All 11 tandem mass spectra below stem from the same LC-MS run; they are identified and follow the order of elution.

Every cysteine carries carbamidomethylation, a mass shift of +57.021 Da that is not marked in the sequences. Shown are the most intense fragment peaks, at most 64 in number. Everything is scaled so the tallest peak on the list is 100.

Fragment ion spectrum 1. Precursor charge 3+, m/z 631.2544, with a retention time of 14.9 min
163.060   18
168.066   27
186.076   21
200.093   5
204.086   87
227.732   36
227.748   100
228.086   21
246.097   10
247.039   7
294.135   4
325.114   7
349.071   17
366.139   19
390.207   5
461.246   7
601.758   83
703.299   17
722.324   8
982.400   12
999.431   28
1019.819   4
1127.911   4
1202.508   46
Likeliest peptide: YN[Glycan:HexNAc2Hex3]CTATNR, probable, 90%
Identified fragments:
ion	m/z
y3	390.207
y4	461.246
y6	722.324
oxonium HexNAc-2H2O	168.066
oxonium HexNAc-H2O	186.076
oxonium HexNAc	204.086
oxonium HexHexNAc	366.139
Y1 2+	601.758
Y2 2+	703.299
Y0	999.431
Y1	1202.508

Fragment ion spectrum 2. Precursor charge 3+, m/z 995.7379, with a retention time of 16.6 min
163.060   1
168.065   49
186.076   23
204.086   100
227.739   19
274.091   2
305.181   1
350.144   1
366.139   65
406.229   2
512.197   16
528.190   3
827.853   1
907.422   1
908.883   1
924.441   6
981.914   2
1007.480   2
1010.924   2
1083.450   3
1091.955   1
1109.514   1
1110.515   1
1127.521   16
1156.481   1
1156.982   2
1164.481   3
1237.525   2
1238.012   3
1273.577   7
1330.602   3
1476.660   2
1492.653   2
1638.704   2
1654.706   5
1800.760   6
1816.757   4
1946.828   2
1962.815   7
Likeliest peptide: EQNFTSAK plus an N-glycan near 2061 Da; its composition is open, probable, 90%
Identified fragments:
ion	m/z
y3	305.181
y4	406.229
oxonium HexNAc-2H2O	168.065
oxonium HexNAc-H2O	186.076
oxonium HexNAc	204.086
oxonium HexHexNAc	366.139
oxonium HexHexNAcFuc	512.197
oxonium Hex2HexNAc	528.190
Y4 2+	827.853
Y5 2+	908.883
Y0	924.441
Y1	1127.521
Y1+Fuc	1273.577
Y2	1330.602
Y2+Fuc	1476.660
Y3	1492.653
Y4	1654.706
Y5	1816.757

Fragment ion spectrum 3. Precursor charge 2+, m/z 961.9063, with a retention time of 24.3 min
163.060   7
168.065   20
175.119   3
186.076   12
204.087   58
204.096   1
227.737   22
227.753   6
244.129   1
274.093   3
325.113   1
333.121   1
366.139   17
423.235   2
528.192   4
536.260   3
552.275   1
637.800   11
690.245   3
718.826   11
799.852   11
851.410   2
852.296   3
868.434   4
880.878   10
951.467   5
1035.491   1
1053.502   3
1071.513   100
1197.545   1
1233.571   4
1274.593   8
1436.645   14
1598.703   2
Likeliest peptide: MSN[Glycan:HexNAc2Hex4]ITFR, probable, 90%
Identified fragments:
ion	m/z
y1	175.119
y3	423.235
b3	333.121
oxonium HexNAc-2H2O	168.065
oxonium HexNAc-H2O	186.076
oxonium HexNAc	204.087
oxonium HexHexNAc	366.139
oxonium Hex2HexNAc	528.192
Y1 2+	536.260
Y2 2+	637.800
Y3 2+	718.826
Y4 2+	799.852
Y0	868.434
Y5 2+	880.878
Y1	1071.513
Y2	1274.593
Y3	1436.645
Y4	1598.703

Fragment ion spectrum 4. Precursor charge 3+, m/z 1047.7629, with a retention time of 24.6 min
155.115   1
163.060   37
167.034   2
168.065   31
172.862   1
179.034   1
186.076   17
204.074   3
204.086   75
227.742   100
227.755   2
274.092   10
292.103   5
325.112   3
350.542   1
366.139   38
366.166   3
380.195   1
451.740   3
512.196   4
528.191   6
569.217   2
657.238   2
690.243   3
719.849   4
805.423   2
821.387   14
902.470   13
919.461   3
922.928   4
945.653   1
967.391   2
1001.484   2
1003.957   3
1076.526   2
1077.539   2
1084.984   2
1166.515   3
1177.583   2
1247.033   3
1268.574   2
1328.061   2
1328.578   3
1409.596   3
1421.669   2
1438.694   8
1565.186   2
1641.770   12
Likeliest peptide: NFTSSPPGQTQFK plus an N-glycan near 1703 Da; its composition is open, probable, 90%
Identified fragments:
ion	m/z
y7	805.423
y8	902.470
y8 2+	451.740
y10	1076.526
y11	1177.583
oxonium HexNAc-2H2O	168.065
oxonium HexNAc-H2O	186.076
oxonium HexNAc	204.086
oxonium HexHexNAc	366.139
oxonium Hex2HexNAc	528.191
Y0 2+	719.849
Y1 2+	821.387
Y2 2+	922.928
Y3 2+	1003.957
Y4 2+	1084.984
Y0	1438.694
Y1	1641.770
internal PPGQ	380.195
y10 13C	1077.539

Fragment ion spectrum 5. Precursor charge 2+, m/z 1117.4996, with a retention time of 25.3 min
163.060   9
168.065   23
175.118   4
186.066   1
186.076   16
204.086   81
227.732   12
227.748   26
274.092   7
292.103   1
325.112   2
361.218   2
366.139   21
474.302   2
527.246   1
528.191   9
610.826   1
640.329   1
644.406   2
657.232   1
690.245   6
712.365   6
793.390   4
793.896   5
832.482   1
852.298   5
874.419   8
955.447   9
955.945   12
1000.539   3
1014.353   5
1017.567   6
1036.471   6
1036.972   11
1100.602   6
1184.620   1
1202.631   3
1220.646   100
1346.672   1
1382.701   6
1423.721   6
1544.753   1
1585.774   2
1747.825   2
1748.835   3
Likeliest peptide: ANSTGILSVR with an N-glycan of about 1216 Da, composition not settled, probable, 90%
Identified fragments:
ion	m/z
y1	175.118
y3	361.218
y4	474.302
y6	644.406
y8	832.482
b6-NH3	527.246
b7-NH3	640.329
oxonium HexNAc-2H2O	168.065
oxonium HexNAc-H2O	186.076
oxonium HexNAc	204.086
oxonium HexHexNAc	366.139
oxonium Hex2HexNAc	528.191
Y1 2+	610.826
Y2 2+	712.365
Y3 2+	793.390
Y4 2+	874.419
Y5 2+	955.447
Y0	1017.567
Y1	1220.646
Y2	1423.721
Y3	1585.774
Y4	1747.825
Y3 2+ 13C	793.896
Y5 2+ 13C	955.945
Y4 13C	1748.835

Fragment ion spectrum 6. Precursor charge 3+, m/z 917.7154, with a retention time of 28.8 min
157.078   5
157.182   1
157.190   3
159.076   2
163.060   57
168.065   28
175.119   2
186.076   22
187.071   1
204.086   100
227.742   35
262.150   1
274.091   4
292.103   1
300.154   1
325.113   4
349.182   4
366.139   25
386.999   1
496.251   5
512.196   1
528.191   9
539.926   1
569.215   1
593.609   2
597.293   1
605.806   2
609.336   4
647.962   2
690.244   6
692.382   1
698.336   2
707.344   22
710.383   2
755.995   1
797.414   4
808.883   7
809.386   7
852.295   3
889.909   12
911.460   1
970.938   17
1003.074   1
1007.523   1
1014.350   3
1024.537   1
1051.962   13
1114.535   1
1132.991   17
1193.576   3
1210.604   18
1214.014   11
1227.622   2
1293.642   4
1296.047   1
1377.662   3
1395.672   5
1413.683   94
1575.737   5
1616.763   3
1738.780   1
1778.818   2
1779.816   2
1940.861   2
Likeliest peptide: GELNSTLFSSR, glycosylated (about 1541 Da of glycan, composition uncertain), probable, 90%
Identified fragments:
ion	m/z
y1	175.119
y2	262.150
y3	349.182
y4	496.251
y5	609.336
y6	710.383
y7	797.414
y8	911.460
y9	1024.537
b2	187.071
b3	300.154
y9-NH3	1007.523
b7-NH3	698.336
a2	159.076
oxonium HexNAc-2H2O	168.065
oxonium HexNAc-H2O	186.076
oxonium HexNAc	204.086
oxonium HexHexNAc	366.139
oxonium Hex2HexNAc	528.191
Y3 3+	593.609
Y0 2+	605.806
Y1 2+	707.344
Y2 2+	808.883
Y3 2+	889.909
Y4 2+	970.938
Y5 2+	1051.962
Y0	1210.604
Y1	1413.683
Y2	1616.763
Y3	1778.818
Y4	1940.861
Y2 2+ 13C	809.386
Y3 13C	1779.816

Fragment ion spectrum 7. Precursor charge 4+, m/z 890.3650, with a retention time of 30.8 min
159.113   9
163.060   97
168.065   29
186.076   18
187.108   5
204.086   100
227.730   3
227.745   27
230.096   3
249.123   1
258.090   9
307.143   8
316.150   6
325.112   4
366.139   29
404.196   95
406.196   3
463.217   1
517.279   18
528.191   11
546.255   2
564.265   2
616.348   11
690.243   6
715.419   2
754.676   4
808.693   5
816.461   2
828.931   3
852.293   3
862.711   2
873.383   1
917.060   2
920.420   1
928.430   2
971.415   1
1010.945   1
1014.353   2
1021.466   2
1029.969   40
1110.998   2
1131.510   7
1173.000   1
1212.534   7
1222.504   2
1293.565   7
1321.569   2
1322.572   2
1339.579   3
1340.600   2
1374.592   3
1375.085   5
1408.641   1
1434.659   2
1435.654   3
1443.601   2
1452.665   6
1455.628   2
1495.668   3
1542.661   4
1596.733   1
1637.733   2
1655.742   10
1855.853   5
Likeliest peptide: SVEFTSCN[Glycan:HexNAc2Hex8]DTVVIPCK, probable, 90%
Identified fragments:
ion	m/z
y2	307.143
y3	404.196
y4	517.279
y5	616.348
y6	715.419
y7	816.461
b2	187.108
b3	316.150
b4	463.217
b5	564.265
b12	1339.579
b13	1452.665
b5-H2O	546.255
b11-H2O	1222.504
b12-H2O	1321.569
b13-H2O	1434.659
a2	159.113
oxonium HexNAc-2H2O	168.065
oxonium HexNAc-H2O	186.076
oxonium HexNAc	204.086
oxonium HexHexNAc	366.139
oxonium Hex2HexNAc	528.191
Y2 3+	754.676
Y3 3+	808.693
Y4 3+	862.711
Y0 2+	928.430
Y1 2+	1029.969
Y2 2+	1131.510
Y3 2+	1212.534
Y4 2+	1293.565
Y5 2+	1374.592
Y0	1855.853
internal PC-CO	230.096
internal FT	249.123
internal PC	258.090
b12-H2O 13C	1322.572
Y5 2+ 13C	1375.085
b13-H2O 13C	1435.654

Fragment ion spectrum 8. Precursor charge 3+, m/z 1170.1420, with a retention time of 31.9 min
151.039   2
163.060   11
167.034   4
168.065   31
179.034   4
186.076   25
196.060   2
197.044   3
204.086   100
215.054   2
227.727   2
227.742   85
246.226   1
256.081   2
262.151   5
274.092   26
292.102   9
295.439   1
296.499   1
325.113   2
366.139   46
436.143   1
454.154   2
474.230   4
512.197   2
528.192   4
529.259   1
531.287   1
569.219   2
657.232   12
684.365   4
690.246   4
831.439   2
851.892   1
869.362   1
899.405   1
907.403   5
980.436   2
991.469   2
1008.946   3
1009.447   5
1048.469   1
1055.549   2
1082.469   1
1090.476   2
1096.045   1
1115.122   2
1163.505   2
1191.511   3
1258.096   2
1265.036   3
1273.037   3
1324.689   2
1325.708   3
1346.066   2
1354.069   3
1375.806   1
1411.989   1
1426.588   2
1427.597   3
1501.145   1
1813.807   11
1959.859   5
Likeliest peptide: FEN[Glycan:HexNAc4Hex4Fuc1NeuAc1]QTCFPLPDSR, probable, 90%
Identified fragments:
ion	m/z
y2	262.151
y4	474.230
y6	684.365
y7	831.439
y8	991.469
oxonium HexNAc-2H2O	168.065
oxonium HexNAc-H2O	186.076
oxonium HexNAc	204.086
oxonium NeuAc-H2O	274.092
oxonium NeuAc	292.102
oxonium HexHexNAc	366.139
oxonium HexHexNAcFuc	512.197
oxonium Hex2HexNAc	528.192
oxonium HexHexNAcNeuAc	657.232
Y1 2+	907.403
Y1+Fuc 2+	980.436
Y2 2+	1008.946
Y1	1813.807
Y1+Fuc	1959.859
Y2 2+ 13C	1009.447

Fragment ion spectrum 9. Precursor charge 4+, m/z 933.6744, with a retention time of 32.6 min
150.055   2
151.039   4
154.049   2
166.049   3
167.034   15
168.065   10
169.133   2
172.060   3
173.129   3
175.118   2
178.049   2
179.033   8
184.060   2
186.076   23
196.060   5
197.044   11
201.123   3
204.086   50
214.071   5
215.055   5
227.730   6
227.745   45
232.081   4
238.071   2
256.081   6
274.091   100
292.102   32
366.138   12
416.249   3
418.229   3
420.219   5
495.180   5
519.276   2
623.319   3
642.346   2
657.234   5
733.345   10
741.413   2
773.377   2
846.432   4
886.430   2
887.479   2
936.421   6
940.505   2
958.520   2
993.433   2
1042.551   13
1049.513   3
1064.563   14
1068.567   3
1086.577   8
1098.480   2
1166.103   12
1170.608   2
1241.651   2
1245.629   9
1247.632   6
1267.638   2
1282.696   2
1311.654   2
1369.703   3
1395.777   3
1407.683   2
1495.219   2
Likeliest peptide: TVLTGTSVQAQPVLPTDSASR with O-linked sugar of composition HexNAc2Hex2NeuAc3 (+1603.551 Da) (unlocalised), probable, 90%
Identified fragments:
ion	m/z
y1	175.118
y4	420.219
y7	733.345
y8	846.432
y10	1042.551
y11	1170.608
y12	1241.651
y13	1369.703
b2	201.123
b9	887.479
b10	958.520
b11	1086.577
b13	1282.696
b14	1395.777
b7-H2O	642.346
b8-H2O	741.413
b10-H2O	940.505
b11-H2O	1068.567
a2	173.129
oxonium HexNAc-2H2O	168.065
oxonium HexNAc-H2O	186.076
oxonium HexNAc	204.086
oxonium NeuAc-H2O	274.091
oxonium NeuAc	292.102
oxonium HexHexNAc	366.138
oxonium HexHexNAcNeuAc	657.234
Y0 2+	1064.563
Y1 2+	1166.103

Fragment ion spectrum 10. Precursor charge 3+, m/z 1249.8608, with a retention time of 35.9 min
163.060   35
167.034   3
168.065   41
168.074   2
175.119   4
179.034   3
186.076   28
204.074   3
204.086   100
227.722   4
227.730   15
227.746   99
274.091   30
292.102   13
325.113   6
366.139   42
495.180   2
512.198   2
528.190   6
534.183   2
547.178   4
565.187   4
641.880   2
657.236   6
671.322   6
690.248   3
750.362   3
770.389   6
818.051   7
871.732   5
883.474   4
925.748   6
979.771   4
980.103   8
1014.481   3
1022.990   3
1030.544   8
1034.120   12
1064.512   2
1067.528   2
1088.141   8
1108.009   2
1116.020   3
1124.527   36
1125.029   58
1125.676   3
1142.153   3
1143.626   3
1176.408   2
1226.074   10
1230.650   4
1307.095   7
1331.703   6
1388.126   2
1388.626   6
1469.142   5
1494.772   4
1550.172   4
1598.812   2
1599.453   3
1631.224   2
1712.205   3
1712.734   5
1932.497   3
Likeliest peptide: DGTYNYTSLFLVNSSAHR with an N-glycan of about 1703 Da, composition not settled, probable, 90%
Identified fragments:
ion	m/z
y1	175.119
y6	671.322
y7	770.389
y8	883.474
y9	1030.544
y10	1143.626
y11	1230.650
y12	1331.703
y13	1494.772
b5-NH3	534.183
oxonium HexNAc-2H2O	168.065
oxonium HexNAc-H2O	186.076
oxonium HexNAc	204.086
oxonium HexHexNAc	366.139
oxonium Hex2HexNAc	528.190
Y3 3+	871.732
Y4 3+	925.748
Y5 3+	979.771
Y0 2+	1022.990
Y1 2+	1124.527
Y2 2+	1226.074
Y3 2+	1307.095
Y4 2+	1388.126
Y5 2+	1469.142
Y5 3+ 13C	980.103
Y1 2+ 13C	1125.029
Y4 2+ 13C	1388.626

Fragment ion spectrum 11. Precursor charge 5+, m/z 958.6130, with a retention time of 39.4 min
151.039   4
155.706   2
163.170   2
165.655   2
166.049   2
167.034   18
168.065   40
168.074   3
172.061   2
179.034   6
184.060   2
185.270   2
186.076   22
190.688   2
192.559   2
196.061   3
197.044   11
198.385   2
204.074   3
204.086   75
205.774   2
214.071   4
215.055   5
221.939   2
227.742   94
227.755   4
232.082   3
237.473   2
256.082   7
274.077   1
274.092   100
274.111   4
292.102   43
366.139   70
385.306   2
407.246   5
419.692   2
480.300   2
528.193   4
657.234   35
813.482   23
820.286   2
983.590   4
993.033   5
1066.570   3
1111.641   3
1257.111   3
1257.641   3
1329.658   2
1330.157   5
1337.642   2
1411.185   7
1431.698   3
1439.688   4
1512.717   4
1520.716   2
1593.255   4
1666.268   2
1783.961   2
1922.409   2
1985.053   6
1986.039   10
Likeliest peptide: NNVTEIQGIPGAASGLIK carrying about 3007 Da of N-glycan of unsettled composition, probable, 90%
Identified fragments:
ion	m/z
y9	813.482
y9 2+	407.246
y11	983.590
y12	1111.641
b10	1066.570
oxonium HexNAc-2H2O	168.065
oxonium HexNAc-H2O	186.076
oxonium HexNAc	204.086
oxonium NeuAc-H2O	274.092
oxonium NeuAc	292.102
oxonium HexHexNAc	366.139
oxonium Hex2HexNAc	528.193
oxonium HexHexNAcNeuAc	657.234
Y1 2+	993.033
Y5 2+	1337.642
Y1	1985.053

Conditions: The peptides come from proteins digested with trypsin. Which fragmentation method? HCD.